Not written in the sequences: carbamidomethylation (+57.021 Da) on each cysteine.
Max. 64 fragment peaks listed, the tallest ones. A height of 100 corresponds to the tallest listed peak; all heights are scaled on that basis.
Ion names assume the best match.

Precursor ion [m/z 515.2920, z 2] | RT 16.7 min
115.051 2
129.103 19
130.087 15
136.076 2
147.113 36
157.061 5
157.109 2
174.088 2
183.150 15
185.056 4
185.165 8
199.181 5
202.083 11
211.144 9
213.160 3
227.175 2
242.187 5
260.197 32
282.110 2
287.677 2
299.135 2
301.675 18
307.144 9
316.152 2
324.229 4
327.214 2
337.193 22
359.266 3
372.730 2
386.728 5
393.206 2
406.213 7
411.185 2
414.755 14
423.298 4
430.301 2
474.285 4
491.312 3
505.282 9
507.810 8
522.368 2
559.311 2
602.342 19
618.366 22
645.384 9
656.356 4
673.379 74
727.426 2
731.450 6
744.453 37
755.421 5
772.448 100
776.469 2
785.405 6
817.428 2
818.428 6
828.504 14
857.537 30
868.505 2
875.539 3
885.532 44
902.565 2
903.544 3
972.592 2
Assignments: {"y1-18": 129.10, "y1-17": 130.09, "y1": 147.11, "a2": 174.09, "b2-17": 185.06, "b2": 202.08, "b3-17": 282.11, "b3": 299.14, "y2": 307.14, "int(PII)": 324.23, "y3": 406.21, "y7^2": 414.76, "int(PIIV)": 423.30, "y4": 505.28, "int(PIIVV)": 522.37, "y5": 618.37, "y6": 731.45, "y7": 828.50}
Best candidate: SNPIIVVCK
P(correct): 99%
Competing matches: none
PTMs: only the fixed ones | Monoisotopic mass: 1028.5689 Da | Share of listed intensity explained: 26% | Bond coverage: 7 of 8 | Protein match: Rhodanese domain-containing protein (VC_2654, Q9KNS7) | Residues: 94-102 | Organism: Vibrio cholerae | Measured neutral mass: 1028.569 Da | Stretches of unproven order: S1-N2

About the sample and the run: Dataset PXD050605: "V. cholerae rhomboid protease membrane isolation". The sample was sourced from Vibrio cholerae O1 biovar El Tor str. N16961. The sample: strain: N16961; material: membrane fraction; fraction: gel band 10. Enzymatic digestion was performed using trypsin. Spectra were acquired on Orbitrap Fusion Lumos.